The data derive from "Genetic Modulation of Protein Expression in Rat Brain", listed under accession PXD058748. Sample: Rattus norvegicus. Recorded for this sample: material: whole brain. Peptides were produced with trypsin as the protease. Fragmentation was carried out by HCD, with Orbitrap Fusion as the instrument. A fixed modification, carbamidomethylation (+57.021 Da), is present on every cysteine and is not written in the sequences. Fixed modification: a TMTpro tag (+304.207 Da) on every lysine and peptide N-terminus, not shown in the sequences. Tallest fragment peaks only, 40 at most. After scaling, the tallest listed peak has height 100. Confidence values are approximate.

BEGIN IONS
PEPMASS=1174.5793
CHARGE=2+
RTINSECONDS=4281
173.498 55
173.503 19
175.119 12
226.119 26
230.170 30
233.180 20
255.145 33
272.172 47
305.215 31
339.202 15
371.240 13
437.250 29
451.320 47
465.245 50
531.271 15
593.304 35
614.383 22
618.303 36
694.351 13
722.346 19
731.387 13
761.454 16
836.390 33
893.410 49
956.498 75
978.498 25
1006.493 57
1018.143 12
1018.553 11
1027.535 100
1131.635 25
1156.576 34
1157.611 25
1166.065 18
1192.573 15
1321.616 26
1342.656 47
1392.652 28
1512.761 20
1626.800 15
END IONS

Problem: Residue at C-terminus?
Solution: Arginine, symbol R.

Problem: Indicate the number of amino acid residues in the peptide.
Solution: Number of residues: 17.

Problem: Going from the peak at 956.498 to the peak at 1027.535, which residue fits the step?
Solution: The gap equals 71.037 and corresponds to alanine (A), which has a residue mass of 71.037.

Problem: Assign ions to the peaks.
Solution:
- y(1), 175.12
- PQ internal, 226.12
- y(2)-NH3, 255.15
- y(2), 272.17
- intact tag, 305.22
- PQI internal, 339.20
- y(3), 371.24
- a(1), 437.25
- b(1), 465.25
- y(4), 531.27
- b(2), 593.30
- y(5), 618.30
- a(3), 694.35
- b(3), 722.35
- y(6), 731.39
- b(4), 836.39
- b(5), 893.41
- y(8), 956.50
- a(6), 978.50
- b(6), 1006.49
- y(9), 1027.54
- y(10), 1156.58
- p-NH3++, 1166.07
- b(7), 1192.57
- b(8), 1321.62
- y(11), 1342.66
- b(9), 1392.65
- y(13), 1512.76
- y(14), 1626.80

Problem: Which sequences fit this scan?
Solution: CQENGLWEAPQISCVPR
Probability: 99%
Other candidates: none in contention

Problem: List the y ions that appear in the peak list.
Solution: y1, y2, y3, y4, y5, y6, y8, y9, y10, y11, y13 and y14.

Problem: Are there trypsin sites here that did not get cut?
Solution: No.